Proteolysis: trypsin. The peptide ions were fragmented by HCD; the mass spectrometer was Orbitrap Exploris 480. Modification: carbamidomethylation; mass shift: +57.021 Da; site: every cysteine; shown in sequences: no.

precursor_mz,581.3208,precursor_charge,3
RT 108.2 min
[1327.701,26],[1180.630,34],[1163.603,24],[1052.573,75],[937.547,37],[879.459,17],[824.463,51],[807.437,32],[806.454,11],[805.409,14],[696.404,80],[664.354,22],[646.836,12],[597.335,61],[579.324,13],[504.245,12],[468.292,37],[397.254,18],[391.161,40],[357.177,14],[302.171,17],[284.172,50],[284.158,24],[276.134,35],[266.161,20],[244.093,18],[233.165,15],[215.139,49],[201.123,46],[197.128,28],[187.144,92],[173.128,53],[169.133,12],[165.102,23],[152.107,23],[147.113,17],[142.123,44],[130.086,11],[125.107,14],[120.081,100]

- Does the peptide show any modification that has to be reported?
  No modification to report.

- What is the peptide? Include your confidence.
  LTSLFQDLQVEALHK (confidence 0.99)

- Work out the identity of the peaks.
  {"imm(F)": 120.08, "y1-NH3": 130.09, "y1": 147.11, "internal-SL-CO": 173.13, "a2": 187.14, "b2-H2O": 197.13, "internal-SL": 201.12, "b2": 215.14, "internal-QD": 244.09, "y2-H2O": 266.16, "internal-FQ": 276.13, "b3-H2O": 284.16, "y2": 284.17, "b3": 302.17, "internal-QDL": 357.18, "internal-FQD": 391.16, "y3": 397.25, "y4": 468.29, "internal-LFQD": 504.25, "y5-H2O": 579.32, "y5": 597.34, "y11++": 664.35, "y6": 696.40, "b7": 805.41, "y7-H2O": 806.45, "y7-NH3": 807.44, "y7": 824.46, "y8": 937.55, "y9": 1052.57, "y10-NH3": 1163.60, "y10": 1180.63, "y11": 1327.70}